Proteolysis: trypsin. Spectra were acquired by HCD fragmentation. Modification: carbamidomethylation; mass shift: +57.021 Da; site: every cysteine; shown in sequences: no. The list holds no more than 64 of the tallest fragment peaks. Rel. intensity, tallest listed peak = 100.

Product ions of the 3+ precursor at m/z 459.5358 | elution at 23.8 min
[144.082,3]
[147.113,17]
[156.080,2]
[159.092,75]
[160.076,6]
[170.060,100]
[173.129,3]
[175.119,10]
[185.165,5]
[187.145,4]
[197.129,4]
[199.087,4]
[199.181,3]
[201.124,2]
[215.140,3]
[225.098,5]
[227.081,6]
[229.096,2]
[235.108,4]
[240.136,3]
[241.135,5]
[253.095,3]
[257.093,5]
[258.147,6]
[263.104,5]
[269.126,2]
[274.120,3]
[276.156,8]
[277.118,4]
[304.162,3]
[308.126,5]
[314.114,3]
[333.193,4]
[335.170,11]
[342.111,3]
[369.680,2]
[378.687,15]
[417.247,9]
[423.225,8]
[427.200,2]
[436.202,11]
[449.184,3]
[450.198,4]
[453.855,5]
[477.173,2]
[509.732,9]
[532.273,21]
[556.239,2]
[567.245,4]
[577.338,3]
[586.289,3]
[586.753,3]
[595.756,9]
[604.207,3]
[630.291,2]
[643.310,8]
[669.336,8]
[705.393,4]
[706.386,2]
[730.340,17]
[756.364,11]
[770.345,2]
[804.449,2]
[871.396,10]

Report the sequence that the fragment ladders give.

Precursor neutral mass is 1375.586 Da (m/z 459.5358, charge state 3+).

y series from the C-terminal end, starting value H2O + H+ (19.018):
y1 175.119: +156.101 = R
y2 304.162: +129.043 = E
y3 417.247: +113.085 = L/I
y4 532.273: +115.026 = D
y5 669.336: +137.063 = H
y6 756.364: +87.028 = S
y7 871.396: +115.032 = D
Interval from the last y ion to the full peptide (MH+): 505.20 = a gap, left open

Reading, N- to C-terminus: (505.20 Da)DSHDLER (unresolved stretches are given as masses). Read L as L or I.

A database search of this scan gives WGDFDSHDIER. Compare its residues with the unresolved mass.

The gap of 505.20 is WGDF, calculated 505.196.
The peptide's calculated mass is 1375.579 Da.

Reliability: 99%
Fragment matches: imm W 159.092, y1 175.119, int(SH) 225.098, int(DF-28) 235.108, int(HD) 253.095, int(DF) 263.104, y2 304.162, y5^2+ 335.170, y6-18^2+ 369.680, y6^2+ 378.687, y3 417.247, y7-18^2+ 427.200, y7^2+ 436.202, p-17^3+ 453.855, y8^2+ 509.732, y4 532.273, y9^2+ 567.245, y10-18^2+ 586.753, y10^2+ 595.756, y5 669.336, y6 756.364, y7 871.396
Probably co-isolated: WSGYFEK, 2+, precursor 458.72. Ions: y1 147.113, b2 274.120, y2 276.156, y3 423.225, y4 586.289, y5 643.310, y6 730.340